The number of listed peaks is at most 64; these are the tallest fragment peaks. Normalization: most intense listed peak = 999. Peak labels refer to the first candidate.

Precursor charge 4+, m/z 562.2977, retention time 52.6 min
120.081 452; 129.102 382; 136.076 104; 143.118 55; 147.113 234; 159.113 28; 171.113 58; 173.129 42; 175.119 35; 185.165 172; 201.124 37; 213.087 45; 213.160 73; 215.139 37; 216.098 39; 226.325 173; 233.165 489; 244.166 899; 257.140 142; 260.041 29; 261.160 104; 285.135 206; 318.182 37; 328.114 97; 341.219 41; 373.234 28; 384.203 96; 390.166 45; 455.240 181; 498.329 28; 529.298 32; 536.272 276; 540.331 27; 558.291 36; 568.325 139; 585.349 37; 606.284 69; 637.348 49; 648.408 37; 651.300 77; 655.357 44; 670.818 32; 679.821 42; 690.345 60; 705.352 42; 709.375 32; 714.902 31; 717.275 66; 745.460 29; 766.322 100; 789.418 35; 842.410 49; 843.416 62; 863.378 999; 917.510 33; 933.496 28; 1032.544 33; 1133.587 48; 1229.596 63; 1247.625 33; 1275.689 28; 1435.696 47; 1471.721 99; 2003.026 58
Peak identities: {"147.113": "y1", "244.166": "y2", "529.298": "y5", "933.496": "y8", "1275.689": "y11", "285.135": "b2", "384.203": "b3", "455.240": "b4", "568.325": "b5", "655.357": "b6", "2003.026": "b18", "129.102": "y1-H2O", "637.348": "b6-H2O", "257.140": "a2", "540.331": "a5", "318.182": "internal FVA", "120.081": "imm(F)"}
Top candidate: HFVALSTNTDKVKEFGIDPK
How sure: good
Modified residues: none
Chemical formula: C102H160N26O31
Precursor mass error: -5.6 ppm
Cleavages seen: 10 of 19
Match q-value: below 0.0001
Organism: Rattus norvegicus
Measured neutral mass: 2245.162 Da
Apparently also in the isolation window: LFPDDPYEK (2+), giving b2 261.160, y4 536.272, y5 651.300, y6 766.322, y7 863.378

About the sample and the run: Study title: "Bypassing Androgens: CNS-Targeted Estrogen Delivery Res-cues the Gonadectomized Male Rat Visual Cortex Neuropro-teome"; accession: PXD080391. The sample is from Rattus norvegicus. Conditions of this sample: strain: Brown Norway; material: visual cortex; treatment: orchiectomy. Digestion protease: trypsin. Acquisition was done on Orbitrap Exploris 480.